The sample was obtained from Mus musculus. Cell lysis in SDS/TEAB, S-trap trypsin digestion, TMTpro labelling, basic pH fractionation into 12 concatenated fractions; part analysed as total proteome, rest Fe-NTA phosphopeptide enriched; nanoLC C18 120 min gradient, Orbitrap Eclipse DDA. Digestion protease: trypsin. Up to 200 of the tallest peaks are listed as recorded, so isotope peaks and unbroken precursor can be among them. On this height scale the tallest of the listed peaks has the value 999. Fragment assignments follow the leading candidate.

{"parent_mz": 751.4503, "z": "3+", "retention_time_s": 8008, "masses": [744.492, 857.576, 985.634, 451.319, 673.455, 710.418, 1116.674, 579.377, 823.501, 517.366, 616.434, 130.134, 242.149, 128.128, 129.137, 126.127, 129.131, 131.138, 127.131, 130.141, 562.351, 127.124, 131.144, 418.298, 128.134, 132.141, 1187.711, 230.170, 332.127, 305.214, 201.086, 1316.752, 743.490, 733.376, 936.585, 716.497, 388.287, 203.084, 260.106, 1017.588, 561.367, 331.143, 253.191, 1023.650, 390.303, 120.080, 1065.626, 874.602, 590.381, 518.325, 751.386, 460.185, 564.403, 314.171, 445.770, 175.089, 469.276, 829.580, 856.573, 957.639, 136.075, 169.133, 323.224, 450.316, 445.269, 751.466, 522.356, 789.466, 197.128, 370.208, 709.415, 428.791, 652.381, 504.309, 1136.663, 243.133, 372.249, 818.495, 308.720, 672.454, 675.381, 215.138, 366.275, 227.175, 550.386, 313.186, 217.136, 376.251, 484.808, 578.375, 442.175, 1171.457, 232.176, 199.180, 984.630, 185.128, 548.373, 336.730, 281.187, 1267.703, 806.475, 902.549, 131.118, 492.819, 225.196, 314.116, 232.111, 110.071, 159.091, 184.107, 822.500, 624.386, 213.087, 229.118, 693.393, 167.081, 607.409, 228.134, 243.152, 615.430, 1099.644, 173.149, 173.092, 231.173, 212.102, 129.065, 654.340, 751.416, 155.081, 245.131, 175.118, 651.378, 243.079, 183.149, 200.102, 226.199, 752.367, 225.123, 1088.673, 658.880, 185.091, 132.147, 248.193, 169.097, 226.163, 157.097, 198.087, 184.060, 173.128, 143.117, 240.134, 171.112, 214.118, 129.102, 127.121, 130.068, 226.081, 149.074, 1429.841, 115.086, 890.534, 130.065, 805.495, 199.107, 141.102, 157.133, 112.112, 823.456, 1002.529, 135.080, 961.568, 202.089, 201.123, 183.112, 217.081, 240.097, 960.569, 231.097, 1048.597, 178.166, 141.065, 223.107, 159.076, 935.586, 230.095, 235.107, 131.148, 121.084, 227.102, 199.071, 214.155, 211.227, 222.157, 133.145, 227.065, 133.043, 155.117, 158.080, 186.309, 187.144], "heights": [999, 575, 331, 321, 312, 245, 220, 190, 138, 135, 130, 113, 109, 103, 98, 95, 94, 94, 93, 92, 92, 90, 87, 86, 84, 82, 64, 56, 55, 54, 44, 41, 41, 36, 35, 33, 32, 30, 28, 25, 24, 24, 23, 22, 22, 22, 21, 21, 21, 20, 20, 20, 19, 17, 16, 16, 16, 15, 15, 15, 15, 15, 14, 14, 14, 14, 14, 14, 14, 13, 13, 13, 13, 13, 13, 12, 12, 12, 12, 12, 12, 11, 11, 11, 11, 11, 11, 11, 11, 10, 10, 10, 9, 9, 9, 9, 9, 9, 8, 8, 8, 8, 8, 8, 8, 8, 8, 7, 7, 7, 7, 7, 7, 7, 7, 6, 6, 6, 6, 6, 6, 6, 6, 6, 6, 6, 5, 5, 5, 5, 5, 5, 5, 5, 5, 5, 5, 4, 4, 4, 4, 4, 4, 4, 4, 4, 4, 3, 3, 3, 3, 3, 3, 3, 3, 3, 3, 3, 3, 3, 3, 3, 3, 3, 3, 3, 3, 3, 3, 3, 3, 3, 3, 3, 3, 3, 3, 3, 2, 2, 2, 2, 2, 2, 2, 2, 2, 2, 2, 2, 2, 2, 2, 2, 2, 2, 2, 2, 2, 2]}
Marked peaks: 451.319 y1, 226.163 y1 2+, 579.377 y2, 710.418 y3, 823.501 y4, 936.585 y5, 1065.626 y6, 1136.663 y7, 1267.703 y8, 418.298 b1, 517.366 b2, 616.434 b3, 673.455 b4, 744.492 b5, 857.576 b6, 985.634 b7, 1116.674 b8, 1187.711 b9, 1316.752 b10, 1429.841 b11, 561.367 y2-H2O, 562.351 y2-NH3, 693.393 y3-NH3, 805.495 y4-H2O, 806.475 y4-NH3, 1048.597 y6-NH3, 1099.644 b8-NH3, 390.303 a1, 716.497 a5, 829.580 a6, 957.639 a7, 1088.673 a8, 129.065 internal-GA, 129.102 internal-VG-CO, 157.097 internal-VG, 157.133 internal-AL-CO, 173.092 internal-AE-CO, 175.089 internal-MA-CO, 185.128 internal-AL, 199.180 internal-IL-CO, 201.086 internal-AE, 203.084 internal-MA, 214.155 internal-LQ-CO, 215.138 internal-EI-CO, 217.136 internal-LM-CO, 225.123 internal-EI-H2O, 227.175 internal-IL, 228.134 internal-VGA, 232.111 internal-QM-CO, 242.149 internal-LQ, 243.133 internal-EI, 245.131 internal-LM, 260.106 internal-QM, 313.186 internal-ALQ, 314.116 internal-MAE-H2O, 314.171 internal-AEI, 331.143 internal-QMA, 332.127 internal-MAE, 370.208 internal-GALQ, 460.185 internal-QMAE, 305.214 whole tag, 126.127 reporter, 127.121 reporter, 127.124 reporter, 127.131 reporter, 128.128 reporter, 128.134 reporter, 129.131 reporter, 129.137 reporter, 130.134 reporter, 130.141 reporter, 131.138 reporter, 131.144 reporter, 131.148 reporter, 132.141 reporter, 132.147 reporter, 133.145 reporter, 202.089 internal-AE isotope, 243.152 internal-LQ isotope
Top candidate: (tmtpro)-IVVGALQMAEILMQK(tmtpro) [99%]
Calculated mass: 2251.3293 Da
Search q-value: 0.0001
From protein: E3 ubiquitin-protein ligase TRIP12 (Trip12, G5E870)
Species: Mus musculus
Measured neutral mass: 2251.329 Da
Order taken from the database: none